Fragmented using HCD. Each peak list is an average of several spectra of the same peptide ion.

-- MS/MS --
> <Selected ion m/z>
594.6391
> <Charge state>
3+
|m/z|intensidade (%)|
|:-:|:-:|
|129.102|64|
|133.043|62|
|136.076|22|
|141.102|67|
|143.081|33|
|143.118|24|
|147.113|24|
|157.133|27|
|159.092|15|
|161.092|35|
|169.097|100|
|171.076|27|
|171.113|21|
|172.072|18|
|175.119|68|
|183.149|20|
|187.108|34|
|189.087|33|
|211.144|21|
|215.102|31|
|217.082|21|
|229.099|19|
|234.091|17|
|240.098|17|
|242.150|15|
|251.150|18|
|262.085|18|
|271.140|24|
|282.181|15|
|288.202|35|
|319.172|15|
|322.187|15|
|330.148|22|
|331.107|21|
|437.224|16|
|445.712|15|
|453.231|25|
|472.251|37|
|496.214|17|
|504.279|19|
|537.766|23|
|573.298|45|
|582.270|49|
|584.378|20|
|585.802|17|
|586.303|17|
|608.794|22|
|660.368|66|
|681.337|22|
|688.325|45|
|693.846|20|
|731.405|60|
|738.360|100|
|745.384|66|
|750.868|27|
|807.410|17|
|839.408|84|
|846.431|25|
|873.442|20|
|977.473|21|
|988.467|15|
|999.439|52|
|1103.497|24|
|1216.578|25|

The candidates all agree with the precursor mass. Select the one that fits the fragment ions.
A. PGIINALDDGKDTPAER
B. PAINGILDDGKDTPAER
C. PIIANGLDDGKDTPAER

Option: B; peptide: PAINGILDDGKDTPAER. Matched b and y ion counts: 10 for A, 15 for B and 11 for C.

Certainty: 0.99
Fragment annotation:
141.102 → a2
169.097 → b2
175.119 → y1
282.181 → b3
437.224 → y8 2+
472.251 → y4
573.298 → y5
608.794 → y11 2+
688.325 → y6
693.846 → y13 2+
750.868 → y14 2+
807.410 → y15 2+
873.442 → y8
988.467 → y9
1103.497 → y10
1216.578 → y11